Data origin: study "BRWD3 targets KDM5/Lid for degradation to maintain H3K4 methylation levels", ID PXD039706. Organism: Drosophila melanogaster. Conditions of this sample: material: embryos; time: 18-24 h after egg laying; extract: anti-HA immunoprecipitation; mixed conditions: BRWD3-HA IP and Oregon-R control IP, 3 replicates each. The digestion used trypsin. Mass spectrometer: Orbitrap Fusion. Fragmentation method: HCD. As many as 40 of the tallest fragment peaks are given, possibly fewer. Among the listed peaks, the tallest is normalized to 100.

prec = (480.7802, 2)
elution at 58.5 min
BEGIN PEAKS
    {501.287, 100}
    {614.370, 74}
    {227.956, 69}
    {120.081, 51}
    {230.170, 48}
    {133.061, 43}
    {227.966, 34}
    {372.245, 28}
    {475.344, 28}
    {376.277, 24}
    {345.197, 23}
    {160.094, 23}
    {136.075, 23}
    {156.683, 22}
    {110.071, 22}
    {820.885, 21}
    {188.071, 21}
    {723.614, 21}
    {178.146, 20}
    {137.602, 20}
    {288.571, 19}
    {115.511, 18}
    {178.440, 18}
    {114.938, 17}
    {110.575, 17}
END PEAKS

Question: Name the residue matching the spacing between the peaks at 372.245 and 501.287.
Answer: Subtraction gives 129.042, which matches the residue mass of glutamate (E) (129.043).

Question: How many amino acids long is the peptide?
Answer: The peptide has 7 residues.

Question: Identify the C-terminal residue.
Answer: Asparagine, symbol N.

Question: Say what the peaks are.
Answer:
133.061  y1
372.245  b2
501.287  b3
614.370  b4
230.170  tag ion

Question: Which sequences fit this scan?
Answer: (tmt)-AAEILTN - fairly confident

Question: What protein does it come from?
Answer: 26S proteasome non-ATPase regulatory subunit 13 (Rpn9, Q7KMP8), residues 376 to 382 (other genes whose proteins hold it: 1).

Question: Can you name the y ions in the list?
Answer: y1.